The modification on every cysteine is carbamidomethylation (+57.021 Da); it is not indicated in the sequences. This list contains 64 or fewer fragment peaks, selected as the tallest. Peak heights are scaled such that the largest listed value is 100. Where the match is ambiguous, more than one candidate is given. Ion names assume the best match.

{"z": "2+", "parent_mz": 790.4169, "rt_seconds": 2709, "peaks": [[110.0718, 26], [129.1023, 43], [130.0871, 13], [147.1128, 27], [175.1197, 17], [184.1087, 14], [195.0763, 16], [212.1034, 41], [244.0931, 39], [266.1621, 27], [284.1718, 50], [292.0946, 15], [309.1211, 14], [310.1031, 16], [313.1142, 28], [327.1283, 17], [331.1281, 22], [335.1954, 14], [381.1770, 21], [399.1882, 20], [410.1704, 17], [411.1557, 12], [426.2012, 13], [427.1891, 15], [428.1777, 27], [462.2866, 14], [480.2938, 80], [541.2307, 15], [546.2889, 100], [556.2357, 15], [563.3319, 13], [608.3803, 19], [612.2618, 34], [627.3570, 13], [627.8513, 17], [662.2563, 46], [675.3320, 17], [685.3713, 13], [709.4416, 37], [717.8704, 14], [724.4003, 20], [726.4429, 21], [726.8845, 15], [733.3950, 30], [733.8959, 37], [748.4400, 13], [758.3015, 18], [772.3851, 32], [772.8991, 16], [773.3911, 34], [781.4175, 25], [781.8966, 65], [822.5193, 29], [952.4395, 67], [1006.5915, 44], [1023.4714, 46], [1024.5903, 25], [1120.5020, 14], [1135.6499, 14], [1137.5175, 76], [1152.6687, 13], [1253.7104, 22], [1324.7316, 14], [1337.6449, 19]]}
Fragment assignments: 147.1128 (y1+ +K), 284.1718 (y2+ +H), 480.2938 (y4+ +PV), 608.3803 (y5+ +K), 709.4416 (y6+ +T), 822.5193 (y7+ +I), 1024.5903 (y8+ +W(+15.99)), 1152.6687 (y9+ +Q), 1253.7104 (y10+ +T), 627.3570 (y10++), 733.3950 (y12++ +PD), 212.1034 (b2+ +NP), 327.1283 (b3+ +D), 428.1777 (b4+ +T), 556.2357 (b5+ +Q), 758.3015 (b6+ +W(+15.99)), 129.1023 (y1-H2O+), 130.0871 (y1-NH3+), 266.1621 (y2-H2O+), 1006.5915 (y8-H2O+), 724.4003 (y12-H2O++), 195.0763 (b2-NH3+), 309.1211 (b3-H2O+), 310.1031 (b3-NH3+), 410.1704 (b4-H2O+), 411.1557 (b4-NH3+), 184.1087 (a2+), 781.4175 (prec-H2O++), 781.8966 (prec-NH3++), 110.0718 (Imm-H), 733.8959 (y12++ isotope)
ID: NPDTQW(+15.99)ITKPVHK (confidence 90%)
Modified residues: oxidation on W6
Elemental formula: C71H110N20O21
Error: +2.4 ppm
Share of listed intensity explained: 50%
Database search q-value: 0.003
Species: Homo sapiens
Neutral mass: 1578.819 Da

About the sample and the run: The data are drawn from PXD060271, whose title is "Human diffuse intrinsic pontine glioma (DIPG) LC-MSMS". The sample is from Homo sapiens. Proteins were subjected to digestion with trypsin. Acquisition: HCD on Q Exactive HF.